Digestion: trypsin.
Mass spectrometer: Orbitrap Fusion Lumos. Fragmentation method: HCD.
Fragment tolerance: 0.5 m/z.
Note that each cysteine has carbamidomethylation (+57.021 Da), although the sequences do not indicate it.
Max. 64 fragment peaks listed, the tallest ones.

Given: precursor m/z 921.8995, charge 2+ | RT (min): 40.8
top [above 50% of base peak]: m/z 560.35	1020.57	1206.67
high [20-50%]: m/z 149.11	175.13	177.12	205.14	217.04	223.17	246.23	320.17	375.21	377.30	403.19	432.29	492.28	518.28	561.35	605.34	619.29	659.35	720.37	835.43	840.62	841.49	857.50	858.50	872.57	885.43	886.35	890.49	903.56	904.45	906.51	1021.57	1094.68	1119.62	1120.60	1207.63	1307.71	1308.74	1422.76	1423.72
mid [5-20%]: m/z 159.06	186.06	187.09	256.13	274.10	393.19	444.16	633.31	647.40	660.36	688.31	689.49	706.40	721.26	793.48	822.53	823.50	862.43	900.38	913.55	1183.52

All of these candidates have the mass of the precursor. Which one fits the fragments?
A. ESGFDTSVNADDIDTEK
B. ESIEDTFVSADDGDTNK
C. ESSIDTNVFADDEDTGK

A, which is ESGFDTSVNADDIDTEK.

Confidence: 99%
Matched peaks:
y3	377.30
y4	492.28
y5	605.34
y6	720.37
y7	835.43
y8	906.51
y9	1020.57
y10	1119.62
y10++	560.35
y11	1206.67
y12	1307.71
y13	1422.76
y16++	857.50
b2	217.04
b3	274.10
b3-H2O	256.13
b4-H2O	403.19
b5-H2O	518.28
b6-H2O	619.29
b7-H2O	706.40
a3	246.23
a4	393.19
y6 iso1	721.26
y9 iso1	1021.57
y10 iso1	1120.60
y11 iso1	1207.63
y12 iso1	1308.74
y13 iso1	1423.72